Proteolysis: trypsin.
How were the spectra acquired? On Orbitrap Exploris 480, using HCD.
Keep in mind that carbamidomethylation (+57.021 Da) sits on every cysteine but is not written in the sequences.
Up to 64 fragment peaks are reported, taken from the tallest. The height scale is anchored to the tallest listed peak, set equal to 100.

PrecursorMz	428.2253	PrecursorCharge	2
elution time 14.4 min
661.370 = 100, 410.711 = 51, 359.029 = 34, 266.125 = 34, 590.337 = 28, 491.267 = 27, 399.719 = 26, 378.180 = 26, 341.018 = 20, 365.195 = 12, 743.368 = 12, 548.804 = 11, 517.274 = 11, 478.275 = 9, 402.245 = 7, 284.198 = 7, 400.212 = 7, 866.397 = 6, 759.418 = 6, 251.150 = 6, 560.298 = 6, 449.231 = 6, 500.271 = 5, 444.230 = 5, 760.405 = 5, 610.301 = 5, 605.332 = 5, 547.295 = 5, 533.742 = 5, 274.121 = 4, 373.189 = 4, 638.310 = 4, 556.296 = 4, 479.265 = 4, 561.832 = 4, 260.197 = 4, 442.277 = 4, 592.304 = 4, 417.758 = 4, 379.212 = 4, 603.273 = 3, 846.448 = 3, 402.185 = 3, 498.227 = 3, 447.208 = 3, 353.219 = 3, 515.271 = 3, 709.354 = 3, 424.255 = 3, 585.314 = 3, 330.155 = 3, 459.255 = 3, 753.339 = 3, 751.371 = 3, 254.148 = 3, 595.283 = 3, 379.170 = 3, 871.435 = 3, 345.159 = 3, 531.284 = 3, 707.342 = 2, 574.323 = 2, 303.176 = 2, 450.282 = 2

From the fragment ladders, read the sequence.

Neutral mass 854.436 Da (precursor m/z 428.2253, 2+).

We read the y series from the C-terminus, starting from water plus a proton (19.018):
y? 378.180: +359.162 = an unassigned stretch
y? 491.267: +113.087 = L/I
y? 590.337: +99.070 = V
y? 661.370: +71.033 = A
Intact peptide (MH+) less the final y ion: 194.07 = a gap that fits G + H (order open)

b series read N-terminus first; origin at a proton (1.007):
b? 266.125: +265.118 = a gap that fits H + Q (order open)
b? 365.195: +99.070 = V
b? 478.275: +113.080 = L/I
b? 638.310: +160.035 = C(+57.02)
b? 709.354: +71.044 = A
Step from the last b ion to MH+ less water: 128.08 = K

Reading, N- to C-terminus: (194.07 Da)AVLCAK (unresolved stretches are given as masses). Mass does not tell L from I, so L stands for either.

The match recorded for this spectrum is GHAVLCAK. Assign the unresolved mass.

194.07 Da is GH, whose residues add up to 194.080.
Whole peptide: calculated 854.443 Da, measured 854.436.

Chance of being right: 0.90
Fragment assignments: 266.125: b3 | 274.121: internal LC | 284.198: internal AVL | 345.159: internal LCA | 365.195: b4 | 373.189: internal VLC | 378.180: y3 | 399.719: y7++ | 444.230: internal AVLC | 450.282: a5 | 478.275: b5 | 491.267: y4 | 590.337: y5 | 638.310: b6 | 661.370: y6 | 709.354: b7